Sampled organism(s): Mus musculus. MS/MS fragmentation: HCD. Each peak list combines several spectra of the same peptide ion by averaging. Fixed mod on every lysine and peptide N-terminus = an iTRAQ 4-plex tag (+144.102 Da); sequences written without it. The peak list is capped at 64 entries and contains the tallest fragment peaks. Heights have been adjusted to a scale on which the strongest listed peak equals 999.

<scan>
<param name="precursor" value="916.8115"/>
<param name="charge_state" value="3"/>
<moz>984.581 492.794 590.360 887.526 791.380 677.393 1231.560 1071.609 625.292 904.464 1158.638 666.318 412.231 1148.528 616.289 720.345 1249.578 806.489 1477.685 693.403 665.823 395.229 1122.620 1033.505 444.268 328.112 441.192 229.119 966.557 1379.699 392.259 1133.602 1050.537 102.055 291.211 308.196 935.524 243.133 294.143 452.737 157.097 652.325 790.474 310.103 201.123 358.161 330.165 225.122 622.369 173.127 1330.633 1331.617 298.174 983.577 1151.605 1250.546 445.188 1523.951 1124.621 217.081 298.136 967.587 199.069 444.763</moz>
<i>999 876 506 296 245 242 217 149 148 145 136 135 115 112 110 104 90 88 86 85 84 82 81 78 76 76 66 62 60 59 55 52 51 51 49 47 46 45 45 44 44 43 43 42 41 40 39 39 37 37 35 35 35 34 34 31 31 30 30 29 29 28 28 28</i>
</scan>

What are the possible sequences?
TPS(+79.97)PLALEDTVELSSPPLSPTTK [0.85]; or T(+79.97)PSPLALEDTVELSSPPLSPTTK [0.15]

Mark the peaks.
ion	m/z
Imm-E	102.055
internal-TV-CO	173.127
internal-DT-H2O	199.069
internal-TV	201.123
internal-DT	217.081
internal-LE-H2O	225.122
internal-VE	229.119
internal-LE	243.133
y(1)	291.211
internal-PLS	298.174
internal-PPL	308.196
internal-TVE	330.165
internal-LED	358.161
y(2)	392.259
internal-SPPL	395.229
b(3)-H3PO4	412.231
y(7)^2	444.268
y(7)^2 isotope	444.763
internal-EDTV	445.188
y(8)^2	492.794
y(4)	590.360
b(5)-H3PO4	622.369
y(5)	677.393
b(6)-H3PO4	693.403
b(5)	720.345
y(6)	790.474
b(6)	791.380
b(7)-H3PO4	806.489
y(7)	887.526
b(7)	904.464
b(8)-H3PO4	935.524
y(8)	984.581
b(8)	1033.505
y(9)	1071.609
b(9)	1148.528
b(10)-H3PO4	1151.605
y(10)	1158.638
b(10)-H2O	1231.560
b(10)	1249.578
b(11)-H2O	1330.633
b(11)-H2O isotope	1331.617
b(12)-H3PO4	1379.699
b(12)	1477.685

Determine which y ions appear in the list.
y1, y2, y4, y5, y6, y7, y8, y9 and y10.

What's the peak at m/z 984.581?
You are looking at y(8) at m/z 984.581, which corresponds to the last 8 residues (PPLSPTTK), charge 1+.